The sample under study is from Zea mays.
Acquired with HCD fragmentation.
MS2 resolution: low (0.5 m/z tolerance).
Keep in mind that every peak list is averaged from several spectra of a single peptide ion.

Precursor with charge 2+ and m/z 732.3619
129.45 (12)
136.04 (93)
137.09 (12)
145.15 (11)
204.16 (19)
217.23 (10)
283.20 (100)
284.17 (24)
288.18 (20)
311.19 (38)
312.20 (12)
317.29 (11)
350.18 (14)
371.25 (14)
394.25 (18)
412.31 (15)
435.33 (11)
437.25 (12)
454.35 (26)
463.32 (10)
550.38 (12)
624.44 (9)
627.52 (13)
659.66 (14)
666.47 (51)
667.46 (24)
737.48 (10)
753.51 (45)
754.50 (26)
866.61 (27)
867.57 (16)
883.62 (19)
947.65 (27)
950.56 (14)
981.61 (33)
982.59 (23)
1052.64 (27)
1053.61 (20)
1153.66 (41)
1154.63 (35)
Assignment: YFTADLSPDHIGK - 0.99
Mods: none | Formula: C67H98N16O21 | Monoisotopic mass: 1462.7092 Da | Share of listed intensity explained: 63% | Bond coverage: 10 of 12 | Order taken from the database: Y1-F2, P8-D9
Peaks accounted for: [(204.16, "y2"), (283.20, "a2"), (311.19, "b2"), (317.29, "y3"), (394.25, "b3-H2O"), (412.31, "b3"), (454.35, "y4"), (659.66, "b12^2+"), (666.47, "y6"), (667.46, "y6 M+1"), (753.51, "y7"), (754.50, "y7 M+1"), (866.61, "y8"), (867.57, "y8 M+1"), (981.61, "y9"), (982.59, "y9 M+1"), (1052.64, "y10"), (1053.61, "y10 M+1"), (1153.66, "y11"), (1154.63, "y11 M+1")]